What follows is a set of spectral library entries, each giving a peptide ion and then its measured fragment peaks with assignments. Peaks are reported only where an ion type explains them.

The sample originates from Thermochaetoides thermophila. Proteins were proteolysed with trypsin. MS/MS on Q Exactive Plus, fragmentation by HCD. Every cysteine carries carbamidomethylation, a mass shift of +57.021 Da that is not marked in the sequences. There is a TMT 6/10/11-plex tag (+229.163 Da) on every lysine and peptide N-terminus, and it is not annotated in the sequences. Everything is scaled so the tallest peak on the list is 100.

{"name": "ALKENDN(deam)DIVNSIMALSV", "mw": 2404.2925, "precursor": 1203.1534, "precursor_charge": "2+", "productMz": [201.123,203.084,205.118,230.170,272.159,301.207,315.165,316.168,403.199,414.291,736.901,771.546,786.436,843.457,877.968,886.973,900.592,934.510,943.514,1000.522,1009.035,1014.633,1036.042,1044.552,1101.098,1129.659,1244.686,1359.712,1472.798,1571.862,1572.855], "i": [5,5,7,12,3,5,6,6,5,3,35,4,37,50,83,100,7,52,54,12,54,3,6,37,5,19,14,12,7,5,6], "ion": ["internal SI","internal MA","y2","tag ion","internal ALS","b1","internal NSI","internal IMA","internal SIMA","b2","b9++","b3","b10++","b11++","b12-H2O++","b12++","b4","b13-H2O++","b13++","b14-NH3++","b14++","b5","b15-NH3++","b15++","b16++","b6","b7","b8","b9","b10","b10 M+1"]}
Certainty: 99%

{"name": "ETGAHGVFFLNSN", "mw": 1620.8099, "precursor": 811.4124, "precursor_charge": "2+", "productMz": [110.071,120.080,202.082,220.092,230.170,317.108,334.135,391.702,441.236,514.771,644.847,697.385,701.871,725.378,782.398,853.469,881.466,1000.538,1028.534,1175.599], "i": [14,12,7,6,41,7,7,97,92,100,8,10,7,22,31,13,34,7,14,10], "ion": ["immonium H","immonium F","y2-H2O","y2","tag ion","y3-NH3","y3","b6++","b7++","b8++","b10++","a5","b11++","b5","b6","a7","b7","a8","b8","b9"]}
Certainty: 99%

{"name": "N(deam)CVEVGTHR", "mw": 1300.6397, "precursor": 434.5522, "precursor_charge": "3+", "productMz": [102.055,110.071,158.092,175.119,230.169,235.626,295.150,312.177,340.677,345.196,413.223,452.236,453.217,470.246,477.230,505.226,551.303,552.291,569.314,576.300,604.295,680.347,698.357,705.343,733.338], "i": [14,46,5,30,28,3,8,7,3,32,11,6,7,69,7,100,4,5,46,20,40,14,17,13,44], "ion": ["immonium E","immonium H","y1-NH3","y1","tag ion","y4++","y2-NH3","y2","y6-H2O++","b1","y3","y4-H2O","y4-NH3","y4","a2","b2","y5-H2O","y5-NH3","y5","a3","b3","y6-H2O","y6","a4","b4"]}
Certainty: 99%

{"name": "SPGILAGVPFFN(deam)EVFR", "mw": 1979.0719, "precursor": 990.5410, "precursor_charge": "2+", "productMz": [175.118,230.169,289.206,317.201,421.255,471.274,550.297,556.364,584.358,636.267,697.445,768.477,825.499,924.567,1056.507,1212.600,1283.631,1396.714,1663.873], "i": [24,100,49,89,19,17,74,29,41,14,24,25,39,57,97,53,63,37,76], "ion": ["y1","tag ion","a1","b1","y3","b3","y4","a4","b4","internal PFFN(deam)E","b5","b6","b7","b8","y8","y10","y11","y12","y15"]}
Certainty: 95%